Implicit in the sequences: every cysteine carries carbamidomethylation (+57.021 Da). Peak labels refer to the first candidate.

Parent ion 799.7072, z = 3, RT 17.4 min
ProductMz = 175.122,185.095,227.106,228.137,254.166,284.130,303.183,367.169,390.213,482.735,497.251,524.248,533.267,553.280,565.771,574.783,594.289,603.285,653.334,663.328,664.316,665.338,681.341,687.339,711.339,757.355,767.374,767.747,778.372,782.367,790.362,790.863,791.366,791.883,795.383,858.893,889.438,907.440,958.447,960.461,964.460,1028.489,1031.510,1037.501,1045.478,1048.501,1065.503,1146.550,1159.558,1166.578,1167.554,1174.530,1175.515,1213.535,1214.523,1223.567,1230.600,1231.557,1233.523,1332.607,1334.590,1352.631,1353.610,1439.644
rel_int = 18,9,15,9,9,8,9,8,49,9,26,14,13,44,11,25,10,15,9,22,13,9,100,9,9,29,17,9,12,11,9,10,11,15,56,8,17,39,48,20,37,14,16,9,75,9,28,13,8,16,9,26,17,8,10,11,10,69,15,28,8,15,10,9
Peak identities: y1 +R 175.122 | y2 +Q 303.183 | y3 +S 390.213 | y4 +Y 553.280 | y6 +NQ 795.383 | y7 +Y 958.447 | y8 +S 1045.478 | y9 +Q[Deamidated] 1174.530 | y10 +G 1231.557 | y11 +T 1332.607 | b2 +RP 254.166 | b5 +GGE 497.251 | b6 +P 594.289 | b7 +S 681.341 | b8 +P 778.372 | b9 +E 907.440 | b10 +G 964.460 | b10(2+) 482.735 | b11 +T 1065.503 | b11(2+) 533.267 | b12 +T 1166.578 | b13 +G 1223.567 | b14 +Q[Deamidated] 1352.631 | b15 +S 1439.644 | b17(2+) +YN 858.893 | y10-H2O 1213.535 | y10-NH3 1214.523 | b7-H2O 663.328 | b7-NH3 664.316 | b9-H2O 889.438 | b11-NH3 1048.501 | b11-H2O(2+) 524.248 | b12-H2O(2+) 574.783 | b13-H2O(2+) 603.285 | b14-H2O 1334.590 | b15-H2O(2+) 711.339 | int PS 185.095 | int EP 227.106 | int GEP 284.130
First choice: RPGGEPSPEGTTGQ[Deamidated]SYNQYSQR
Confidence in the match: 0.99
Modified residues: deamidation on Q14 | Molecular formula: C99H149N31O39 | Mass error: +15.4 ppm | Explained intensity: 76% | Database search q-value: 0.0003 | Protein: Fibronectin (FN1, P02751) | Location: 2426-2447 | Neutral mass: 2396.100 Da | Stretches of unproven order: R1-P2, G3-E5

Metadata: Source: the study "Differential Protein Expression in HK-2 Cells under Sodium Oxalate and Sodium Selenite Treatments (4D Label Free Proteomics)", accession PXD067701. The sample was sourced from Homo sapiens. Human proximal tubular HK-2 cells were exposed to sodium oxalate (with sodium selenite also studied) to investigate oxalate-induced injury and ferroptosis by label-free proteomics. These runs hold untreated HK-2 cells and sodium oxalate-treated cells, three replicates each. Experimental condition: strain: HK-2; material: cells; treatment: sodium oxalate. The protein sample was treated with trypsin for digestion. Recorded with HCD fragmentation (instrument: Q Exactive).